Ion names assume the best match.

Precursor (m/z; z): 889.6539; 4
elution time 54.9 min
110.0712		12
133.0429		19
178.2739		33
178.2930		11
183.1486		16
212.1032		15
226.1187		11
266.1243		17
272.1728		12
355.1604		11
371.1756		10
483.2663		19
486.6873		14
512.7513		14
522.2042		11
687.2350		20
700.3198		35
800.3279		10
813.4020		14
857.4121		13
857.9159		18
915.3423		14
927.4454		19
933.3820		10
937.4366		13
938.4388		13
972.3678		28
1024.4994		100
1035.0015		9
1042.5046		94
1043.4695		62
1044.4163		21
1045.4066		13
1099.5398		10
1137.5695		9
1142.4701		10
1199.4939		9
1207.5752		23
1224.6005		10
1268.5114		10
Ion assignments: 272.1728 (y2 +PR) | 483.2663 (y4 +PN) | 700.3198 (y6 +GC[Carbamidomethyl]) | 813.4020 (y7 +L) | 927.4454 (y8 +N) | 1024.4994 (y9 +P) | 512.7513 (y9^2+) | 857.4121 (y15^2+) | 937.4366 (y16^2+ +C[Carbamidomethyl]) | 1042.5046 (y18^2+ +PL) | 1207.5752 (y21^2+ +GC[Carbamidomethyl]I) | 266.1243 (b2 +HQ) | 687.2350 (b5 +C[Carbamidomethyl]TC[Carbamidomethyl]) | 915.3423 (b7 +ID) | 972.3678 (b8 +G) | 486.6873 (b8^2+) | 522.2042 (b9^2+ +A) | 1142.4701 (b10 +V) | 1199.4939 (b11 +G) | 212.1032 (int. PN) | 226.1187 (int. PQ) | 371.1756 (int. C[Carbamidomethyl]IP) | 110.0712 (imm(H)) | 133.0429 (imm(C(cam))) | 857.9159 (y15^2+ isotope)
Rank 1: HQC[Carbamidomethyl]TC[Carbamidomethyl]IDGAVGC[Carbamidomethyl]IPLC[Carbamidomethyl]PQELSLPNLGC[Carbamidomethyl]PNPR plus a sodium ion in place of a proton (+21.982 Da), site not determined
Certainty: good
Also possible: nothing close
Source protein: CCN family member 1 (CCN1, O00622)
Organism: Homo sapiens

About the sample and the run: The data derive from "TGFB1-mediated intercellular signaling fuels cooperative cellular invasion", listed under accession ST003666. This one is from Homo sapiens. Conditions of this sample: material: conditioned medium; strain: leader subpopulation. The sample was digested using trypsin. MS instrument: Thermo Orbitrap Fusion Lumos Tribrid | fragmentation: HCD.